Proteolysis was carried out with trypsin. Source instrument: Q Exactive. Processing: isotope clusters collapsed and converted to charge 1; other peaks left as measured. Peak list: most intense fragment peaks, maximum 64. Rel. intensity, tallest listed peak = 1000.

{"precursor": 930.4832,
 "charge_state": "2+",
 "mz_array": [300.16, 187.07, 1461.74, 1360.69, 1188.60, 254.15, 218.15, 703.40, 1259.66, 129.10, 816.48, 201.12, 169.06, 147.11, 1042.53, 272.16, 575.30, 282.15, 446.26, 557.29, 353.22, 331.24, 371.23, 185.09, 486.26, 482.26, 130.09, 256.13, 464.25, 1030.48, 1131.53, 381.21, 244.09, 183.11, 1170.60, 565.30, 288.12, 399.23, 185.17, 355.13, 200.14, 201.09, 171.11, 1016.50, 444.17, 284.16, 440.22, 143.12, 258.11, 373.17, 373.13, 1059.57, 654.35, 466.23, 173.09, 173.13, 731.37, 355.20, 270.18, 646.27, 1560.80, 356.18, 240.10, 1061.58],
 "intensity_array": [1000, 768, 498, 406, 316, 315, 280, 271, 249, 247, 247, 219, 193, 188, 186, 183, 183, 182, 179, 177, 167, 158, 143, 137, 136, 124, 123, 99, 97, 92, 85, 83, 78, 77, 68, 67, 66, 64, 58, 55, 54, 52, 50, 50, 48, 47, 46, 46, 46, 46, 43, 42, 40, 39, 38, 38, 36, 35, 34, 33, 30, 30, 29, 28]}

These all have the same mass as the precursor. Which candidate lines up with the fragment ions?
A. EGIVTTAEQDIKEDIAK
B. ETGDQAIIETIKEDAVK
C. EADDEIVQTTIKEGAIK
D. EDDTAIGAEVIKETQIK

Answer: A, EGIVTTAEQDIKEDIAK. Looking at matched b and y ions, we get 17 for A, 2 for B, 3 for C and 1 for D.

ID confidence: 0.99
Peak annotations: {"y1-H2O+": 129.10, "y1-NH3+": 130.09, "int(GI-CO)": 143.12, "y1+": 147.11, "b2-H2O+": 169.06, "int(GI)": 171.11, "int(TA)": 173.09, "b2+": 187.07, "y2-H2O+": 200.14, "int(AE)": 201.09, "y2-NH3+": 201.12, "y2+": 218.15, "int(EQ-H2O)": 240.10, "int(QD)": 244.09, "int(EQ)": 258.11, "int(GIV)": 270.18, "a3+": 272.16, "b3-H2O+": 282.15, "b3+": 300.16, "y3+": 331.24, "int(EQD-H2O)": 355.13, "a4+": 371.23, "int(EQD)": 373.13, "int(KED)": 373.17, "b4-H2O+": 381.21, "b4+": 399.23, "int(AEQD)": 444.17, "y4+": 446.26, "b5-H2O+": 482.26, "int(DIKE)": 486.26, "y5-H2O+": 557.29, "y5+": 575.30, "b7-H2O+": 654.35, "y6+": 703.40, "y13++": 731.37, "y7+": 816.48, "y9-NH3+": 1042.53, "y9+": 1059.57, "y10-H2O+": 1170.60, "y10+": 1188.60, "y11+": 1259.66, "y12+": 1360.69, "y13+": 1461.74, "y14+": 1560.80}